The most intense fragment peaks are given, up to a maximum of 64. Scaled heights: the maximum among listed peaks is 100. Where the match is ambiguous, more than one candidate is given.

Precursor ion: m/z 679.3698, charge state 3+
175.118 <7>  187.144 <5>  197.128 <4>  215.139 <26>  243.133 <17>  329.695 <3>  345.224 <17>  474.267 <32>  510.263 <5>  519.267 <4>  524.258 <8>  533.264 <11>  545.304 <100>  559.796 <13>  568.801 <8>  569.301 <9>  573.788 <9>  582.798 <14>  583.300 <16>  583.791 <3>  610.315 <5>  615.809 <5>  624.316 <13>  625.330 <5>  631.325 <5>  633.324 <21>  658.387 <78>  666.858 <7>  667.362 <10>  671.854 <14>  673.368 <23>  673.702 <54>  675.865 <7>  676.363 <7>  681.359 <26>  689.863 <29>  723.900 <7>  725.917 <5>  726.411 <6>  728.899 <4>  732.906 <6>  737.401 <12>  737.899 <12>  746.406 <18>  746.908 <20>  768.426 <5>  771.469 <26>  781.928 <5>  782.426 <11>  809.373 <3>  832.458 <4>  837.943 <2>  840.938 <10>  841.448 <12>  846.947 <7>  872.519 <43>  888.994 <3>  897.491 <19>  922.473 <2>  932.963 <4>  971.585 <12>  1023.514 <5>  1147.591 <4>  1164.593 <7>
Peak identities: 175.118: y1, 345.224: y3, 474.267: y4, 545.304: y5, 658.387: y6, 329.695: y6^2, 771.469: y7, 872.519: y8, 971.585: y9, 725.917: y13^2, 840.938: y15^2, 897.491: y16^2, 243.133: b2, 533.264: b9^2, 1164.593: b10, 582.798: b10^2, 633.324: b11^2, 689.863: b12^2, 746.406: b13^2, 781.928: b14^2, 524.258: b9-18^2, 573.788: b10-18^2, 624.316: b11-18^2, 681.359: b12-17^2, 737.401: b13-18^2, 737.899: b13-17^2, 215.139: a2, 673.368: p-18^3, 673.702: p-17^3, 583.300: b10^2 isotope, 746.908: b13^2 isotope
First choice: Q(deam)LLDDHKDVVTLLAEGLR
P(correct): 99%
PTMs: deamidation on Q1 | Molecular formula: C89H150N24O30 | Calculated monoisotopic mass: 2035.0950 Da | Mass error: -3.6 ppm | Source protein: Branched-chain alpha-ketoacid dehydrogenase kinase (BCKDK, O14874) | Protein positions: 157-174 | Taxon: Homo sapiens | Order not fixed by the main ion series: Q1-L2, H6-V9, G16-L17

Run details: The biological material was derived from Homo sapiens. Digest: trypsin. The data were collected using HCD fragmentation.